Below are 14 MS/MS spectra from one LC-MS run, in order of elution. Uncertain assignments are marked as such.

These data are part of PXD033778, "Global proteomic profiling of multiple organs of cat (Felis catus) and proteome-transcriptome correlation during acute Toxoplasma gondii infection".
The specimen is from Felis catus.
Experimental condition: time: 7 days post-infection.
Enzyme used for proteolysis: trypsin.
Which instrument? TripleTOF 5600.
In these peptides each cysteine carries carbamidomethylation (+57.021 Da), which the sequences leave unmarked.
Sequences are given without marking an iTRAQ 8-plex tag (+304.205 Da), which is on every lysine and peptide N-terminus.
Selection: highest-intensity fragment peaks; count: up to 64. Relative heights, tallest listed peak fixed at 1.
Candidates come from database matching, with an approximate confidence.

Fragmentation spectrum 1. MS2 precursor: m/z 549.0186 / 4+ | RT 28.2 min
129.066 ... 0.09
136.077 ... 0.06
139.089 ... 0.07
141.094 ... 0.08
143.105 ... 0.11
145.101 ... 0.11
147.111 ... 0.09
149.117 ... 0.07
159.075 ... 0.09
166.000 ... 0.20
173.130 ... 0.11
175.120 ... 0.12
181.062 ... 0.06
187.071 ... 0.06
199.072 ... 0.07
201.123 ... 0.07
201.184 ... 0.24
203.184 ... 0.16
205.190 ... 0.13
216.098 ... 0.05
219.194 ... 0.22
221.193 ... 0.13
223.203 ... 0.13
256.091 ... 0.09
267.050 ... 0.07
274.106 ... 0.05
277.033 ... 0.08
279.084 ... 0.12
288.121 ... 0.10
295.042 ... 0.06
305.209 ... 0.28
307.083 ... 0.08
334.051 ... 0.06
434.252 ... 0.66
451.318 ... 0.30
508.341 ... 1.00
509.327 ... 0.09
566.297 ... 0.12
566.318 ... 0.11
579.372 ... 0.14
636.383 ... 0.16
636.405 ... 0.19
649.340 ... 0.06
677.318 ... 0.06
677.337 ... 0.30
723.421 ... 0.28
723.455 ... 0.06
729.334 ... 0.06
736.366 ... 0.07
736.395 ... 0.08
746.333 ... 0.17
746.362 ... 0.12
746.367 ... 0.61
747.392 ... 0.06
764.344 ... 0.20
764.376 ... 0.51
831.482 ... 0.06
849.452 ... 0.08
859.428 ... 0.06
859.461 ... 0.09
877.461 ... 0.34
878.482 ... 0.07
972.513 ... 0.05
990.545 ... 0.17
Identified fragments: none
Match: unidentified

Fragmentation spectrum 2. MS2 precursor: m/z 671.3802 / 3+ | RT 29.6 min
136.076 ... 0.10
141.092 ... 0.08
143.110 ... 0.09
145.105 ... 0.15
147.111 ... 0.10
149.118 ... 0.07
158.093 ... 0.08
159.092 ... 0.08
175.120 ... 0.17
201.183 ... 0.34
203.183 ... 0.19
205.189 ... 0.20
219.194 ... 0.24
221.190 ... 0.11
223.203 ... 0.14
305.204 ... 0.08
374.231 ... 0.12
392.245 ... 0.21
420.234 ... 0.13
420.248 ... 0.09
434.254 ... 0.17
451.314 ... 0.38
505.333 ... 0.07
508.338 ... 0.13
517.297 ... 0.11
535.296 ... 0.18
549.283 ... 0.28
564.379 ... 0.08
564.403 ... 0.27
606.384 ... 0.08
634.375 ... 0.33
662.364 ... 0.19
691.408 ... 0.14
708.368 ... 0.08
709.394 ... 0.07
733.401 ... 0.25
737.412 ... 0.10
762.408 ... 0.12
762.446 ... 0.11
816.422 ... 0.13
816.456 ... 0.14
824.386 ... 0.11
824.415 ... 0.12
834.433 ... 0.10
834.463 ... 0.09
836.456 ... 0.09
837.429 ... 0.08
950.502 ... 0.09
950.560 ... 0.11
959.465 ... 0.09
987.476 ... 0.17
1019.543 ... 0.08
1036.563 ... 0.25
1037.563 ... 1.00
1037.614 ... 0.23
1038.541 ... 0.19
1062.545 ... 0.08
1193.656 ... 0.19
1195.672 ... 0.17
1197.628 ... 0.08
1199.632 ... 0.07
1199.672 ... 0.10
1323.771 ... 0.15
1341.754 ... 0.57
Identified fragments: y1 451.314; a3 634.375; b2 549.283; b4 733.401; a1 392.245; b3 662.364; b5-H2O 816.456; b1 420.234; y2 508.338; y6 950.560; b5 834.463; b7 1062.545
Match: DEIATVETINNGK - 75%

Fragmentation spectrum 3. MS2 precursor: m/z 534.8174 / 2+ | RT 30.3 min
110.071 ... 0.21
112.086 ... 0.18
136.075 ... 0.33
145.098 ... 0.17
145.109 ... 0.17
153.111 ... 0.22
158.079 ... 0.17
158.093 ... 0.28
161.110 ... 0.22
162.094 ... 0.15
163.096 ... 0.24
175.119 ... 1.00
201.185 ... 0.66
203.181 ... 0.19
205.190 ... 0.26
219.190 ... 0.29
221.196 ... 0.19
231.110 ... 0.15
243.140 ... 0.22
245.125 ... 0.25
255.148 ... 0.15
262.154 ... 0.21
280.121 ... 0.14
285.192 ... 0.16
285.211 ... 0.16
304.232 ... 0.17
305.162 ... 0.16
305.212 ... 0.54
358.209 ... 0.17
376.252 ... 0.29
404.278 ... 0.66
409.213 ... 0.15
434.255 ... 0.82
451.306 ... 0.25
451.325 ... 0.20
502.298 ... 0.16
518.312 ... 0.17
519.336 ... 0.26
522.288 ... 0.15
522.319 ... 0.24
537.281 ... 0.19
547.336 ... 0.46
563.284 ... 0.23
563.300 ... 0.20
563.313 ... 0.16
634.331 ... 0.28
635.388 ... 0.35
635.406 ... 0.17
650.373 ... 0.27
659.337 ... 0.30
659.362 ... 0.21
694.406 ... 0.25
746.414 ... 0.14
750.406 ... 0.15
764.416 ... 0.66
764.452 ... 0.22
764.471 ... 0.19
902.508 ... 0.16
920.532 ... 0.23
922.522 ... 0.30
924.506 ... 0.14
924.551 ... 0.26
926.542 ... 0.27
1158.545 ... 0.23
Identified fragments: none
Match: not identified

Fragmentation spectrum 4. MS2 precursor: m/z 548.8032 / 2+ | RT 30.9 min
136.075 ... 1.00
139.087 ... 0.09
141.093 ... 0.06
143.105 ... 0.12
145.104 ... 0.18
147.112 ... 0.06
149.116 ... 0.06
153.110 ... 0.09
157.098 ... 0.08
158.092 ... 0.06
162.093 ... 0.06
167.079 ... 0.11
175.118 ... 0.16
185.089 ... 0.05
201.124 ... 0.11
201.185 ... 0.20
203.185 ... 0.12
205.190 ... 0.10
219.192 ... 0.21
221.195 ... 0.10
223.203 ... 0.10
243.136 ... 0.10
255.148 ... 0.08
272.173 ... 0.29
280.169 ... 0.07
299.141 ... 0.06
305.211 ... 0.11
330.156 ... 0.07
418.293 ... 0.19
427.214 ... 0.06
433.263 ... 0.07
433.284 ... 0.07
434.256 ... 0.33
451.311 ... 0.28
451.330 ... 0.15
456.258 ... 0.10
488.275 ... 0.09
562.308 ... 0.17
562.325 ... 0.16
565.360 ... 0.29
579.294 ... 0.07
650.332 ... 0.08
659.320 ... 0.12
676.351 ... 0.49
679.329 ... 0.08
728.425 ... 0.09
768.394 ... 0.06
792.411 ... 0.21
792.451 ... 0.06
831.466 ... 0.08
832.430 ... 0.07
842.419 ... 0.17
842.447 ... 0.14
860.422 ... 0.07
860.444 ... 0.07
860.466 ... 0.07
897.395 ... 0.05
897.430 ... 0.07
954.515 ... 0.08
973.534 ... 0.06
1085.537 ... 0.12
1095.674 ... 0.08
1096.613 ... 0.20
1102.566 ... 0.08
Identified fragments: none
Match: no reliable match

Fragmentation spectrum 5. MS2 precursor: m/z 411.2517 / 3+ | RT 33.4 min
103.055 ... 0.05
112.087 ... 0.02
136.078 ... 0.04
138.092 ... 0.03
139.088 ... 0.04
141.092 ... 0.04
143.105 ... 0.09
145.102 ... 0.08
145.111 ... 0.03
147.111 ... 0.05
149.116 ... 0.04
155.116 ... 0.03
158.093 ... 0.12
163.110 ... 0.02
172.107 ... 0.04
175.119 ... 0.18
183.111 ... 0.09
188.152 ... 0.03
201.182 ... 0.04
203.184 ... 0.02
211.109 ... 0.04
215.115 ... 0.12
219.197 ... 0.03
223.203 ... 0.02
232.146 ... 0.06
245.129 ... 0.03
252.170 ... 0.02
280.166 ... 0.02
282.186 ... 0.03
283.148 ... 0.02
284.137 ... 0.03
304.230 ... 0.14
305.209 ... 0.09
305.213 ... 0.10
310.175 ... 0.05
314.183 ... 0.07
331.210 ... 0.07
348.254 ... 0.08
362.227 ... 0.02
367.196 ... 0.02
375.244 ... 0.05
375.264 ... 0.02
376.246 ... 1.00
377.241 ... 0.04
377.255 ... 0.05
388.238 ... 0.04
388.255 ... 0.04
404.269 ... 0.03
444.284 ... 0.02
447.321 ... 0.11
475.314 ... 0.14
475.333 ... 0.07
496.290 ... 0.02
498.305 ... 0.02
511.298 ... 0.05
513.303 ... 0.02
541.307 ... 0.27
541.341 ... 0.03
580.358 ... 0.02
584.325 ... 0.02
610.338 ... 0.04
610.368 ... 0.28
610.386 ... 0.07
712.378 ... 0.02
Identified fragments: none
Match: unidentified

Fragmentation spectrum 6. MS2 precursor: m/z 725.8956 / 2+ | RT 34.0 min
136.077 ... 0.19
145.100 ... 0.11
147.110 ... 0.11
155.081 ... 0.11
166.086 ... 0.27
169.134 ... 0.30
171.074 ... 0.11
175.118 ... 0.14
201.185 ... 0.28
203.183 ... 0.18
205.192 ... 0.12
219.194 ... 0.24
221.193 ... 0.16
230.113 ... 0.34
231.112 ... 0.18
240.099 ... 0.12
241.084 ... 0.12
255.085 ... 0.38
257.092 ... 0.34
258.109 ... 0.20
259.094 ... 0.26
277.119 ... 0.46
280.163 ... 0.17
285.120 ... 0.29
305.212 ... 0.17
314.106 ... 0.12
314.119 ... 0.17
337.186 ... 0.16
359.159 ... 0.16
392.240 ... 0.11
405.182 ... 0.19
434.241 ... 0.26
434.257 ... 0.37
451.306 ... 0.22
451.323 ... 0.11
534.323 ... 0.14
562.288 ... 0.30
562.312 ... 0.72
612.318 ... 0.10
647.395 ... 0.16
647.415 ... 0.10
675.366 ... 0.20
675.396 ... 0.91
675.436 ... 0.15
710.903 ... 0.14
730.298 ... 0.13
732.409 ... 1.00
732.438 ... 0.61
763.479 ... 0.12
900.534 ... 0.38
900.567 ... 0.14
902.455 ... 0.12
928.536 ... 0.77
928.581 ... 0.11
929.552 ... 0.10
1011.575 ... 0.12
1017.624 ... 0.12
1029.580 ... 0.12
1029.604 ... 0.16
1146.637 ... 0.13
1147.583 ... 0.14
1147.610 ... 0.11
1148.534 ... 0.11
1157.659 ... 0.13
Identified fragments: none
Match: no confident match

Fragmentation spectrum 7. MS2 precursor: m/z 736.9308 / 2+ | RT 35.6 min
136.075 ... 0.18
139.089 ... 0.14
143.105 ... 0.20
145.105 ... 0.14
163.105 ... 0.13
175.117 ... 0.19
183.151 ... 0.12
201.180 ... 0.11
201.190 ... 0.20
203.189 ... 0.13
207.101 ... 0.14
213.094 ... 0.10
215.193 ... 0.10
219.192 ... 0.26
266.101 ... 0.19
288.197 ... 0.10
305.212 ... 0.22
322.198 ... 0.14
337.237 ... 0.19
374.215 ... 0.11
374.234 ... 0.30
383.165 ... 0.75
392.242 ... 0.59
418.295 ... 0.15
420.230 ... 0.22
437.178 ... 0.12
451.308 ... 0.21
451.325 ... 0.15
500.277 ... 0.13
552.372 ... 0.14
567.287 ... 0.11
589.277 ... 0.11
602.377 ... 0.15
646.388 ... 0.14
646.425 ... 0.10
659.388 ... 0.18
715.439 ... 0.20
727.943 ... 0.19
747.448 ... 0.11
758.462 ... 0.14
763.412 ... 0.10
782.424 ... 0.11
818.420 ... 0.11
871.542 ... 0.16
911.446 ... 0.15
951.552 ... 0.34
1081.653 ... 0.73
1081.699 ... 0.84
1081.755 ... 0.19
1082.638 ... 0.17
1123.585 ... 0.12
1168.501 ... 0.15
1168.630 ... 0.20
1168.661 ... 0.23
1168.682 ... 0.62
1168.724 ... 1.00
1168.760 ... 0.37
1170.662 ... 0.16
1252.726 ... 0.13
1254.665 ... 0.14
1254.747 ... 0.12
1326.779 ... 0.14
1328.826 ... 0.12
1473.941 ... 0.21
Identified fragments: none
Match: unidentified

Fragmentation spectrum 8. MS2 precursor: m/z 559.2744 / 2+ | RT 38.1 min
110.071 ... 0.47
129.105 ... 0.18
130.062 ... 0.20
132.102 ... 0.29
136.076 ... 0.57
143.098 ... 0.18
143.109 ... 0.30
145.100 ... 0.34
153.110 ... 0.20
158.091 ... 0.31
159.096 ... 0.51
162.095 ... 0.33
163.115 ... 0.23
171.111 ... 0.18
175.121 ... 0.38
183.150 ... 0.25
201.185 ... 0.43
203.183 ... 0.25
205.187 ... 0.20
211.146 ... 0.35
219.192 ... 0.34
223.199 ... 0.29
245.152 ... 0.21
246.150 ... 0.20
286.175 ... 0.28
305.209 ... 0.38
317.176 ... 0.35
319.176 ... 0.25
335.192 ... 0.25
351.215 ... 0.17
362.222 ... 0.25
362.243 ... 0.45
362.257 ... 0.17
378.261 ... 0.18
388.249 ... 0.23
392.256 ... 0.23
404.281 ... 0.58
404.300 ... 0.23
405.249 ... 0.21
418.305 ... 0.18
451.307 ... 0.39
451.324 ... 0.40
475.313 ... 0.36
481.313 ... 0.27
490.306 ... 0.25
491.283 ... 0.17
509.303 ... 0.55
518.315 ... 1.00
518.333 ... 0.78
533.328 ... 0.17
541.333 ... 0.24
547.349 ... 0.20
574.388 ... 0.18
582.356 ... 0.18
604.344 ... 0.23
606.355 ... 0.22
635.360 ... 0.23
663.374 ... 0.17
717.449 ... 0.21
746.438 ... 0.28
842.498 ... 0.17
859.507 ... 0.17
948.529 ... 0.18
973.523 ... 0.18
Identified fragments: none
Match: none found

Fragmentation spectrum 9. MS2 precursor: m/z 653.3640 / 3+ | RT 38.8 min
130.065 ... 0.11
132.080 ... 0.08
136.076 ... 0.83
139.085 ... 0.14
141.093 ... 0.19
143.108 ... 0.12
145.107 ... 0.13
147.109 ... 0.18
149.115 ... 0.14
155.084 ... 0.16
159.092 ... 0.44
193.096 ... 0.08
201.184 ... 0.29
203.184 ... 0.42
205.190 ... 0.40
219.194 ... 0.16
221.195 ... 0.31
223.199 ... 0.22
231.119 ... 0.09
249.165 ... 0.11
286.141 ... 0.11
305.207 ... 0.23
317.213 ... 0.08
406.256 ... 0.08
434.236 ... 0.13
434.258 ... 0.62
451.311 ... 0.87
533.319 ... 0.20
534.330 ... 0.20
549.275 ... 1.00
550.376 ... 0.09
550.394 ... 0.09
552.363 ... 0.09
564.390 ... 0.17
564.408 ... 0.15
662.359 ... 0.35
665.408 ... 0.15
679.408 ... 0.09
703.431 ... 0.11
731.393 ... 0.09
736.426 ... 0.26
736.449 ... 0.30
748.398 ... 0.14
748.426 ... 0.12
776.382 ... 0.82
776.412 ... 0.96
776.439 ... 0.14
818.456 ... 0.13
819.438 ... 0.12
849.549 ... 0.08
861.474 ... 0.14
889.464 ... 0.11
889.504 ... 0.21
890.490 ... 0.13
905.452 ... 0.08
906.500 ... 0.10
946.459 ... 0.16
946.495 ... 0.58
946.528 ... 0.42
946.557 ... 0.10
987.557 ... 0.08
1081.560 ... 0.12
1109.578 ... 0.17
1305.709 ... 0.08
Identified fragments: b2 549.275; b4 776.412; y1 451.311; imm Y 136.076; b1 434.258; b6 946.528; b3 662.359; y4 736.449; b5 889.504; b7 1109.578; y2 564.408; internal IGD 286.141; y5 849.549; a1 406.256
Match: EDLNIGYIGDLK - 90%

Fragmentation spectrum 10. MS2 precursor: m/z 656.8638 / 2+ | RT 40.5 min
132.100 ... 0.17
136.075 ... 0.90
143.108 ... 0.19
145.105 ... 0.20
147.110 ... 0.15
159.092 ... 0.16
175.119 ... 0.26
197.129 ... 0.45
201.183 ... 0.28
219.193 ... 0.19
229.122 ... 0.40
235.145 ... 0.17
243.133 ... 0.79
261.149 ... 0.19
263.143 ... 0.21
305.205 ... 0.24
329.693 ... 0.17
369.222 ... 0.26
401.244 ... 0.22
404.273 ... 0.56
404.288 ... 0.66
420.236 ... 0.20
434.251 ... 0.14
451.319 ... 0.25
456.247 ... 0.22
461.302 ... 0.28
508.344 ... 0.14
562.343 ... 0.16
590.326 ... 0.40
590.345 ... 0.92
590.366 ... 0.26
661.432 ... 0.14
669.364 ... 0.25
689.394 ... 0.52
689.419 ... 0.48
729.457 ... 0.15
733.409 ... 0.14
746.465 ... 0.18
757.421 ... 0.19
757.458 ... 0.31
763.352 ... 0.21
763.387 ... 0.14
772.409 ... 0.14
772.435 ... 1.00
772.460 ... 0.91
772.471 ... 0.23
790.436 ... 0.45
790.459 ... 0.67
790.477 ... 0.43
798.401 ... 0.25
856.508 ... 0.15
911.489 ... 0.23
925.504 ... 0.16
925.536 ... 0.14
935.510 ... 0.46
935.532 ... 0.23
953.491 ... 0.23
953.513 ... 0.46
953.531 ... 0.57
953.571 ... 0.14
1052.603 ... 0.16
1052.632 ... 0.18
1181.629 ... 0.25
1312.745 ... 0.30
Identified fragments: none
Match: unassigned

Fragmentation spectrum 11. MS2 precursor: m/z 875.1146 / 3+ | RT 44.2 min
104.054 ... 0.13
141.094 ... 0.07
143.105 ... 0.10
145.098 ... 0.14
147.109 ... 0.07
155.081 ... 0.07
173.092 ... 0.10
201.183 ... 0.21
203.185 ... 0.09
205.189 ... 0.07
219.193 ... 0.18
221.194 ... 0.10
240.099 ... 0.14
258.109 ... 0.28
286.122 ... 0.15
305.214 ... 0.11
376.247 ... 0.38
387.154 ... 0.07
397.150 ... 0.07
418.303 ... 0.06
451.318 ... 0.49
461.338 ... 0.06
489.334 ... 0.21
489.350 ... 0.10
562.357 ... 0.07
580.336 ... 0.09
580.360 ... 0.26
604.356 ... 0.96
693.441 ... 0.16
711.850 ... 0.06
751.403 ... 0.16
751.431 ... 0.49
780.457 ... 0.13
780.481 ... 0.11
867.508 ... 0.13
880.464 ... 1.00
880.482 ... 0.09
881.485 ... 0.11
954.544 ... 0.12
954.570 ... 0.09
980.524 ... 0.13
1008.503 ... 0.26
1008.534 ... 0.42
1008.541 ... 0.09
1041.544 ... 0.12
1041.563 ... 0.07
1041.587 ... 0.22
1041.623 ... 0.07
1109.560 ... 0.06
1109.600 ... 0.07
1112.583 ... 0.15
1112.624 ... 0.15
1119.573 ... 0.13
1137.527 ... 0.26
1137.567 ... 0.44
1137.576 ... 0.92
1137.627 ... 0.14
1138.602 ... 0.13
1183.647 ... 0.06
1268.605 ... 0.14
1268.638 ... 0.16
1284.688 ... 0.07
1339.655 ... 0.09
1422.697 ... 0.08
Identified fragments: none
Match: unassigned

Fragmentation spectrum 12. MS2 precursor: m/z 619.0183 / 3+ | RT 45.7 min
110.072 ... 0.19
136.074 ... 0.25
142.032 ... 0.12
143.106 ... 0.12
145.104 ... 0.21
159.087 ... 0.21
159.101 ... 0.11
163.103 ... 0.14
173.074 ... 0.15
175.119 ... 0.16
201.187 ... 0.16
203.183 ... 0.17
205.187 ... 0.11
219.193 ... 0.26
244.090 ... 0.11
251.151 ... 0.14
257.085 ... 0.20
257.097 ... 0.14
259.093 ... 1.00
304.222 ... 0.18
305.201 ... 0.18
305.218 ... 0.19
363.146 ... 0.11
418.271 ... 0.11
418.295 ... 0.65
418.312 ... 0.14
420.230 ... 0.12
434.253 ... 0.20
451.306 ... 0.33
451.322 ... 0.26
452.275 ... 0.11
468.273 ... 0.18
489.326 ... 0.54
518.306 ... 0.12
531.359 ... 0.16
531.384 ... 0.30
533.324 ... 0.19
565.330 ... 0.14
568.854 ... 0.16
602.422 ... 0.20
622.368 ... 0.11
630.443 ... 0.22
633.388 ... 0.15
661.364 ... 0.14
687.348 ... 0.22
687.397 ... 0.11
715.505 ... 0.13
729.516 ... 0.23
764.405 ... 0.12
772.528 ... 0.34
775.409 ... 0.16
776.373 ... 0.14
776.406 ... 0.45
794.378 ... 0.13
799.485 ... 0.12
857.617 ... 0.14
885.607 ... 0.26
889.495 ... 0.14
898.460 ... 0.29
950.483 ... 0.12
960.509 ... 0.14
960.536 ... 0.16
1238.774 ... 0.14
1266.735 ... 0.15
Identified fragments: none
Match: no peptide assigned

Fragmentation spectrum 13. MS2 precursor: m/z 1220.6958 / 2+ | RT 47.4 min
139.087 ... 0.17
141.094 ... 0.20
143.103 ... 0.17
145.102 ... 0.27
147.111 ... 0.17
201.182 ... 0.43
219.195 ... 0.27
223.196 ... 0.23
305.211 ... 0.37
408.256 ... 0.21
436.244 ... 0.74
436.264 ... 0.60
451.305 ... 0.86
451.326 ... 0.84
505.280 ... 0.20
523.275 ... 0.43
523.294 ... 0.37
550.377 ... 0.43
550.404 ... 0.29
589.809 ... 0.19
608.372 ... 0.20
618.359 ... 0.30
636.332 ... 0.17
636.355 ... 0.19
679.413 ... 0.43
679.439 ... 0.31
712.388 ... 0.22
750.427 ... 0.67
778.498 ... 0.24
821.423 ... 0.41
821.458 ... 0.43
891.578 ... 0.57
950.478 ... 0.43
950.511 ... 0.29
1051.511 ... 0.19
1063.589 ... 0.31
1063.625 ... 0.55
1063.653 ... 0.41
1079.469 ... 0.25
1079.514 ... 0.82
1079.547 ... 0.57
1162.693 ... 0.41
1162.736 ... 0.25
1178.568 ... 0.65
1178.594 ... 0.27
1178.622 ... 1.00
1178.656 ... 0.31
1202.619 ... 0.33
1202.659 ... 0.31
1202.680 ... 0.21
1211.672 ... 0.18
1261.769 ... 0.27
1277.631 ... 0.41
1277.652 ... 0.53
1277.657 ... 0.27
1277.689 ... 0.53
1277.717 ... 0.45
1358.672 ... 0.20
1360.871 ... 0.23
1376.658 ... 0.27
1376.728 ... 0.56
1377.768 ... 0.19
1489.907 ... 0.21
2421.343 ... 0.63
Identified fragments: none
Match: unidentified

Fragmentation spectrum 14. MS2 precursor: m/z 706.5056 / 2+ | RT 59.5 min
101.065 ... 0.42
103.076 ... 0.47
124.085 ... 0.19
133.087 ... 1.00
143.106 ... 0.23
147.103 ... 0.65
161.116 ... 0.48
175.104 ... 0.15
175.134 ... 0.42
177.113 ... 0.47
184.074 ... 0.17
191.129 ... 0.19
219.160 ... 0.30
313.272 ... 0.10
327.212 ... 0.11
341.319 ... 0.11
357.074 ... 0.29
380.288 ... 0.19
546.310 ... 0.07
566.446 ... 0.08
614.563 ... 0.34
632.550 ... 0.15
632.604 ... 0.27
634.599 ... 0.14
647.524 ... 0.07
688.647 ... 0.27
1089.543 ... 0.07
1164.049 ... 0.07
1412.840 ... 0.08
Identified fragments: none
Match: none found